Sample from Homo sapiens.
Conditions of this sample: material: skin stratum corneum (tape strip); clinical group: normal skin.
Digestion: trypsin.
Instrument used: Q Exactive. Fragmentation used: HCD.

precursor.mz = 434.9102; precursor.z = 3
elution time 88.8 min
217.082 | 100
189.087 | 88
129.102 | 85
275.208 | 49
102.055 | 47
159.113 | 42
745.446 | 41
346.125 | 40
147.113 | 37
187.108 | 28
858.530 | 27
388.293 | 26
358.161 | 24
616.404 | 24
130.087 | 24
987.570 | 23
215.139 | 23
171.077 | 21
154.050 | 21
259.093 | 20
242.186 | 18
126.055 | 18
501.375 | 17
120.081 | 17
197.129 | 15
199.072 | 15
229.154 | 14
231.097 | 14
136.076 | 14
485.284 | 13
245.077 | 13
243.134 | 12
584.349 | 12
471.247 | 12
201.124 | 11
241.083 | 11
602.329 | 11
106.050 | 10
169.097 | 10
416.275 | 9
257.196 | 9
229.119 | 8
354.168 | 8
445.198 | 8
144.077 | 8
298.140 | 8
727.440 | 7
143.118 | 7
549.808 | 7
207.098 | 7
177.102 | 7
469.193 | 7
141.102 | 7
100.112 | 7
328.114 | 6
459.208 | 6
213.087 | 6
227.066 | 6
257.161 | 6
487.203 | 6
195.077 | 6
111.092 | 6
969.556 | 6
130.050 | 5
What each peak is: 147.113: y1 +K, 275.208: y2 +K, 388.293: y3 +I, 501.375: y4 +I, 616.404: y5 +D, 745.446: y6 +E, 858.530: y7 +I, 987.570: y8 +E, 602.329: y10(2+) +SE, 187.108: b2 +VS, 445.198: b4 +EE, 129.102: y1-18, 130.087: y1-17, 257.196: y2-18, 727.440: y6-18, 969.556: y8-18, 485.284: y8-18(2+), 549.808: y9-18(2+), 169.097: b2-18, 298.140: b3-18, 159.113: a2, 328.114: int. SEE-18, 346.125: int. SEE, 358.161: int. IED, 459.208: int. SEEI, 471.247: int. IEDI, 487.203: int. EIED, 102.055: E immonium
Candidate: VSEEIEDIIKK
Estimated probability: 0.99
Not ruled out: none close
Mods: none | Elemental formula: C57H99N13O21 | Cleavages seen: 10 of 10 | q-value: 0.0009 | Source protein: Gamma-glutamylcyclotransferase (GGCT, O75223) | Location: 172-182 | Protein's organism: Homo sapiens | Neutral mass: 1301.709 Da | Order taken from the database: none